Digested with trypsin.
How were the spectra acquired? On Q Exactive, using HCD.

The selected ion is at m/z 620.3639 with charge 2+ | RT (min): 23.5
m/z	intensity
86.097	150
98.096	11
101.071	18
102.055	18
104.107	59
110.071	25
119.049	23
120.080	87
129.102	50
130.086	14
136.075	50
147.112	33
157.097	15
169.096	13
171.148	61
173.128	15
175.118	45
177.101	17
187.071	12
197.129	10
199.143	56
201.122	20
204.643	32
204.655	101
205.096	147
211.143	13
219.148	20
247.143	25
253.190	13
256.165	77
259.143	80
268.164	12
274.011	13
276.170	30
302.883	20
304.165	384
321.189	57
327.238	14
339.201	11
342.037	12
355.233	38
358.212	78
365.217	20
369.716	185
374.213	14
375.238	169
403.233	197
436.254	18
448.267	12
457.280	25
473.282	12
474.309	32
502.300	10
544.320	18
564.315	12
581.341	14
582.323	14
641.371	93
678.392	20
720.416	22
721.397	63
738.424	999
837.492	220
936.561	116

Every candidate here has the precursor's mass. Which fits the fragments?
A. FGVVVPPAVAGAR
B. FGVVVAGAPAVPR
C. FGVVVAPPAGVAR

FGVVVPPAVAGAR, candidate A. Count of matched b and y ions: 14 for A, 9 for B and 10 for C.

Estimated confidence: 0.99
Labelled peaks: immonium F = 120.080, int GV-CO = 129.102, int GV = 157.097, int PA = 169.096, int VV-CO = 171.148, y1 = 175.118, a2 = 177.101, int VP = 197.129, int VV = 199.143, b2 = 205.096, int GVV = 256.165, int PAV = 268.164, a3 = 276.170, b3 = 304.165, y7++ = 321.189, int PAVA = 339.201, int GVVV = 355.233, int VPPA = 365.217, y8++ = 369.716, y4 = 374.213, a4 = 375.238, b4 = 403.233, int PPAVA = 436.254, y5 = 473.282, a5 = 474.309, b5 = 502.300, y6 = 544.320, b6-H2O = 581.341, y7 = 641.371, b7-H2O = 678.392, y8-NH3 = 721.397, y8 = 738.424, y9 = 837.492, y10 = 936.561